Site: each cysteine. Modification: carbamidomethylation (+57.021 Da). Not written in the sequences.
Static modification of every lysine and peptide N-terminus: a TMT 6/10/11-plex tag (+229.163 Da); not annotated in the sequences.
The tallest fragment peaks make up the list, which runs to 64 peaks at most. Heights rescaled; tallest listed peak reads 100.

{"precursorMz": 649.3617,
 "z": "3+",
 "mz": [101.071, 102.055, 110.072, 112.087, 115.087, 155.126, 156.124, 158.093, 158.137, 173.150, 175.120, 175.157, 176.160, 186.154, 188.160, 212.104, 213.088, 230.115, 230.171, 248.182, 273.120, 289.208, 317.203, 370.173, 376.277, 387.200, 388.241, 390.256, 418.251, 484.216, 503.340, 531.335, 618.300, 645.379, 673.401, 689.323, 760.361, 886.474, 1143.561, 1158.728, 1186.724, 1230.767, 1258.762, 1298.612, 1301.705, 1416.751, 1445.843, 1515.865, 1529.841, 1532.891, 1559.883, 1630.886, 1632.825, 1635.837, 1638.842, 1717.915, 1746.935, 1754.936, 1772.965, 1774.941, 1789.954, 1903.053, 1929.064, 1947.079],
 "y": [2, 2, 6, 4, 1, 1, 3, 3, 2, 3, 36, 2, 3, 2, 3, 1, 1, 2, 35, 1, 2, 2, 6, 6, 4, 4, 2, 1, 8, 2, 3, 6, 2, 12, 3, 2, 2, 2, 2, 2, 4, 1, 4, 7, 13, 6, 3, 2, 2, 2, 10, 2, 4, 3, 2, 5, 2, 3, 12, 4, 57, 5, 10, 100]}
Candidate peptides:
- STINPSKASTNPDR	0.99
Modified residues: only the fixed ones; Theoretical neutral mass: 1945.0634 Da; Error: -0.1 ppm; Share of listed intensity explained: 38%; From protein: Nucleolar GTP-binding protein 2 (GNL2, Q13823); Taxon: Homo sapiens; Observed mass: 1945.063 Da
Fragment matches:
- 112.09: imm(R-NH3)
- 158.09: y(1)-NH3+
- 175.12: y(1)+
- 230.17: whole tag
- 273.12: y(2)-NH3+
- 289.21: a(1)+
- 317.20: b(1)+
- 370.17: y(3)-NH3+
- 387.20: y(3)+
- 390.26: a(2)+
- 418.25: b(2)+
- 484.22: y(4)-NH3+
- 503.34: a(3)+
- 531.34: b(3)+
- 645.38: b(4)+
- 689.32: y(6)+
- 760.36: y(7)+
- 1158.73: a(7)+
- 1186.72: b(7)+
- 1301.71: y(10)+
- 1445.84: b(10)+
- 1559.88: b(11)+
- 1754.94: b(13)-NH3+

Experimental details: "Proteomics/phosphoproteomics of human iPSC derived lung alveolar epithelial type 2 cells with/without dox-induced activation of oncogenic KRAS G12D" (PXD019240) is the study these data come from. Origin (species): Homo sapiens. Conditions of this sample: strain: iPSC line with NKX2-1 GFP and SFTPC tdTomato reporters; material: iPSC-derived alveolar epithelial type 2 cells; genotype: doxycycline-inducible KRAS G12D in AAVS1; extract: whole proteome; tmt mix: doxycycline vs vehicle. Proteins were proteolysed with trypsin. Note that the instrument was Q Exactive HF-X. Where isotope peaks gave a fragment's charge, it was converted to its singly charged m/z.